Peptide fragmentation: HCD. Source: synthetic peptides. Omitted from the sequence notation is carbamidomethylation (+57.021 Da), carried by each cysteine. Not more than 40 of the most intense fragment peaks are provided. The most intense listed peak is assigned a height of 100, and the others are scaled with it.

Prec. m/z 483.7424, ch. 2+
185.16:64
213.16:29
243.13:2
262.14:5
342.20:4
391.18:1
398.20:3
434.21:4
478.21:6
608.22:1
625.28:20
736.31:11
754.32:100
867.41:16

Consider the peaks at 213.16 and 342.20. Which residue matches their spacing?
Observed difference: 129.04. Matching residue: glutamate (E). Residue mass: 129.04.

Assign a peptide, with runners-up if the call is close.
VIEFSEDK
Estimated probability: 99%
Runners-up: -

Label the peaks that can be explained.
ion	m/z
a_2+	185.16
b_2+	213.16
int(IE)	243.13
y_2+	262.14
b_3+	342.20
y_3+	391.18
y_7++	434.21
y_4+	478.21
y_5+	625.28
y_6-H2O+	736.31
y_6+	754.32
y_7+	867.41